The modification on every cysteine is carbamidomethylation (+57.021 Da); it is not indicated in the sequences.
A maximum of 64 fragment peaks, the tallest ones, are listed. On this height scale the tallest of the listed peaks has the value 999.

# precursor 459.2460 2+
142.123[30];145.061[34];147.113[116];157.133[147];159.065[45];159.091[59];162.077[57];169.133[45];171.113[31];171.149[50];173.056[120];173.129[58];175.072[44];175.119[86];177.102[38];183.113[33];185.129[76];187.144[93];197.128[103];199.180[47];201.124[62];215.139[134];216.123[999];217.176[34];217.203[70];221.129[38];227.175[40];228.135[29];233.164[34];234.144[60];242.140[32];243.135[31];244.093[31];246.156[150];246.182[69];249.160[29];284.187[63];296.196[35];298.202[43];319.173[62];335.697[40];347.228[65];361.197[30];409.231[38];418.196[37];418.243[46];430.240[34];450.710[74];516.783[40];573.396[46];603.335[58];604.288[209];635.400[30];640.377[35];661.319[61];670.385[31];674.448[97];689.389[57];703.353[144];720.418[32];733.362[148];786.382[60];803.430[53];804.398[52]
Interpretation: LTVWGDAR, 0.99
Modified residues: none | Molecular formula: C41H64N12O12 | Calculated monoisotopic mass: 916.4767 Da | Mass error: +0.9 ppm | Matched intensity: 24% | Cleavages seen: 5 of 7 | From protein: Ral transcription factor IIIC subunit 1 (GTF3C1, E1BNY8) | Position in protein: 1159-1166 | Order not fixed by the main ion series: W4-D6
Fragment ions: 175.119 -> y1, 246.156 -> y2, 604.288 -> y5, 703.353 -> y6, 804.398 -> y7, 215.139 -> b2, 786.382 -> y7-H2O, 197.128 -> b2-H2O, 296.196 -> b3-H2O, 187.144 -> a2, 244.093 -> GDA internal, 159.091 -> imm(W)

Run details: Sample source (organism): Bos taurus. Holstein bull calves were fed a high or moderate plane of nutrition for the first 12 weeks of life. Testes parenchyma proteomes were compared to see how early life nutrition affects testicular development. Sample conditions: material: testes parenchyma. Proteins were subjected to digestion with trypsin. Data were collected with HCD fragmentation on Q Exactive.